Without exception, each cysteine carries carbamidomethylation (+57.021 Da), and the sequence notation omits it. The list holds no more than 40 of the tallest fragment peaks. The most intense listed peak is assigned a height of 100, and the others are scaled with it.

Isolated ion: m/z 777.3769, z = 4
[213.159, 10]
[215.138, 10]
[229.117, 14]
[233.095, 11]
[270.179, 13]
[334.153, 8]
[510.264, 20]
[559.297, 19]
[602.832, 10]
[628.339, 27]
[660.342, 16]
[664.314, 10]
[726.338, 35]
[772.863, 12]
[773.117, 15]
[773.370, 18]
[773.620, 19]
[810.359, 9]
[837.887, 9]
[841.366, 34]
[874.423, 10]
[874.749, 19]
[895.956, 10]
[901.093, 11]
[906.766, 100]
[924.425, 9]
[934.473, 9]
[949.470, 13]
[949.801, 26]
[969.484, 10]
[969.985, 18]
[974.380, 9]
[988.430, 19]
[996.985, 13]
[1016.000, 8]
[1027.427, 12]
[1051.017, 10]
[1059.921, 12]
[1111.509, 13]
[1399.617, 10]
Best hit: EMKPPFRPAVARPDDTFYFDSEFTSR (confidence 0.90)
Modified residues: none
Chemical formula: C141H204N36O42S
Monoisotopic mass: 3105.4655 Da
Bond coverage: 8 of 25
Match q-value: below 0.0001
From protein: Ribosomal protein S6 kinase (RPS6KA1, A0A671VA79)
Residues: 361-386
Measured neutral mass: 3105.478 Da
Residues whose order the peaks leave open: E1-M2, P5-D15, T16-Y18, S21-E22, F23-R26
Peak identities: y(4) at 510.264, y(6) at 726.338, y(7) at 841.366, y(8) at 988.430, y(11) at 1399.617, y(22)+++ at 874.423, y(23)+++ at 906.766, y(24)+++ at 949.470, b(16)-H2O++ at 895.956, b(17)-H2O++ at 969.484, b(17)-NH3++ at 969.985, b(18)-H2O++ at 1051.017, a(2) at 233.095, p-H2O++++ at 772.863, p-NH3++++ at 773.117, p-NH3++++ iso1 at 773.370, p-NH3++++ iso2 at 773.620, y(24)+++ iso1 at 949.801

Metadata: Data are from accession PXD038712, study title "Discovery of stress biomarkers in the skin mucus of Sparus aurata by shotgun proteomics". The sample was taken from Sparus aurata. Recorded for this sample: material: skin mucus; treatment: hypoxia. The digesting enzyme was trypsin. Acquired on Q Exactive.